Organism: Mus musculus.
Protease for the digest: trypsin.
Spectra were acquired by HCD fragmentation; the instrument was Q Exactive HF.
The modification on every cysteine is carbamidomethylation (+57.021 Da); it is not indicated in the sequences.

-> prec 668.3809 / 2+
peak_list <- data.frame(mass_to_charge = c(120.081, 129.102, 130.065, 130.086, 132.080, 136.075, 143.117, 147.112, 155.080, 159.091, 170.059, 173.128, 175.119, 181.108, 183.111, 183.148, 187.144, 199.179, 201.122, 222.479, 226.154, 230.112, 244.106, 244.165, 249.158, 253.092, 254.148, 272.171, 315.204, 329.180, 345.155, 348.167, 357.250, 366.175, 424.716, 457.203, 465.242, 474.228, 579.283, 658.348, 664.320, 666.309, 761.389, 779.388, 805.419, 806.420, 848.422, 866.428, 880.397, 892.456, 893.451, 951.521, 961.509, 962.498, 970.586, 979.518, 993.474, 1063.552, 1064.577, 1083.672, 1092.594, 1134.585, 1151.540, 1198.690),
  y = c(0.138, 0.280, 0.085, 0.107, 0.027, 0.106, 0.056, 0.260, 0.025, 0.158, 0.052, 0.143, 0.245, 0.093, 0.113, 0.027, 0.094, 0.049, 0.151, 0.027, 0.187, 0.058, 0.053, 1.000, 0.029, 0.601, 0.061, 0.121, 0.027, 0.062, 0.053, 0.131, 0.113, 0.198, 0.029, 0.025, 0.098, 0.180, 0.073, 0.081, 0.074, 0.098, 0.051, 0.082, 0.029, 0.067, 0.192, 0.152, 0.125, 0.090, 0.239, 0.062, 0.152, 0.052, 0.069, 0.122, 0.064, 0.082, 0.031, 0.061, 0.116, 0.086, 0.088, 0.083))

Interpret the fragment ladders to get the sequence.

Neutral mass 1334.747 Da (precursor m/z 668.3809, 2+).

y series (read from the C-terminus; start 19.018, water plus a proton):
y1 147.112: +128.094 = K
y2 244.165: +97.053 = P
y3 357.250: +113.085 = L/I
y(n) 970.586: +613.336 = residues not identified by this step
y(n) 1083.672: +113.086 = L/I
y(n) 1198.690: +115.018 = D
Between the last y ion and the whole peptide (MH+): 137.06 = H

b-ion series, N-terminus onward, starting at 1.007 (a proton):
b2 253.092: +252.085 = a gap that could be D + H
b3 366.175: +113.083 = L/I
b4 465.242: +99.067 = V
b5 579.283: +114.041 = N
b6 666.309: +87.026 = S
b7 779.388: +113.079 = L/I
b8 866.428: +87.040 = S
b9 979.518: +113.090 = L/I
b10 1092.594: +113.076 = L/I
MH+ less water exceeds the last b ion by 225.15, corresponding to a gap that could be K + P

The matched sequence, HDIVNSLSLLPK, has a theoretical mass of 1334.756 Da. Caveat: nothing in these steps tells L from I.

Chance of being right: 99%
Identified fragments: 244.17 y2 | 253.09 b2 | 129.10 y1-18 | 147.11 y1 | 366.18 b3 | 848.42 b8-18 | 226.15 y2-18 | 961.51 b9-18 | 866.43 b8 | 201.12 internal-SL | 173.13 internal-SL-28 | 348.17 b3-18 | 979.52 b9 | 1092.59 b10 | 357.25 y3 | 183.11 internal-SL-18 | 130.09 y1-17 | 666.31 b6 | 465.24 b4 | 1198.69 y11 | 779.39 b7 | 579.28 b5 | 970.59 y9 | 951.52 a9 | 1083.67 y10 | 962.50 b9-17 | 761.39 b7-18 | 424.72 b8-18^2